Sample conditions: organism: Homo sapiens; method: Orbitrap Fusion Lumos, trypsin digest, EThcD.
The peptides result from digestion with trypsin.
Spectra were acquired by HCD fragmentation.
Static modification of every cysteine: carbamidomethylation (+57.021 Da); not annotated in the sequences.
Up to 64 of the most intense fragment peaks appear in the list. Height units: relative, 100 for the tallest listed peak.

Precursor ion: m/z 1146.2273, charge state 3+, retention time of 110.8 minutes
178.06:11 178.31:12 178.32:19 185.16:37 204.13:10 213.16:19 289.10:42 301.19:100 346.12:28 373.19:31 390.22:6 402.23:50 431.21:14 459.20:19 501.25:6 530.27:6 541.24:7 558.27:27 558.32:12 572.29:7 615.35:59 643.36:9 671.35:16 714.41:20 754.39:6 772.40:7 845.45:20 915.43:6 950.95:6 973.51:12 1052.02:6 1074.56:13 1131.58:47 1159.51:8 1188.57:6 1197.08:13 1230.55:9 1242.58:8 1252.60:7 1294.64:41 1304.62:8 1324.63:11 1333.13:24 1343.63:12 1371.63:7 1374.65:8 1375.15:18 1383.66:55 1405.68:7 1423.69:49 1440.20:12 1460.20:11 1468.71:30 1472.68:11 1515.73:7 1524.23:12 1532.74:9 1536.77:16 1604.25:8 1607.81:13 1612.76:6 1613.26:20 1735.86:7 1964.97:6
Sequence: VICQGITGSQGSFHTQQAIEYGTQMVGGVTPGK
Reliability: uncertain, 50%
Other contenders: VICQGITGSQGSFHTQQALEYGTQMVGGVTPGK, uncertain, 50%
Precursor neutral mass: 3435.660 Da
Marked peaks, assuming the first: y2 204.13, y3 301.19, y4 402.23, y6 558.32, y7 615.35, y8 714.41, y9 845.45, y10 973.51, y11 1074.56, y12 1131.58, y13 1294.64, y14 1423.69, y15 1536.77, y16 1607.81, y17 1735.86, y19 1964.97, y23^2+ 1197.08, y25^2+ 1304.62, y26^2+ 1333.13, y27^2+ 1383.66, y30^2+ 1532.74, y31^2+ 1612.76, b2 213.16, b3 373.19, b4 501.25, b5 558.27, b6 671.35, b7 772.40, b12 1188.57, b17^2+ 915.43, b18^2+ 950.95, y14-H2O 1405.68, y24-NH3^2+ 1252.60, y26-NH3^2+ 1324.63, y27-H2O^2+ 1374.65, y27-NH3^2+ 1375.15, y29-NH3^2+ 1460.20, y30-NH3^2+ 1524.23, y31-NH3^2+ 1604.25, b5-NH3 541.24, b7-H2O 754.39, a2 185.16, a5 530.27, a6 643.36, internal CQ 289.10, internal CQG 346.12, internal ICQG 459.20, y31^2+ iso1 1613.26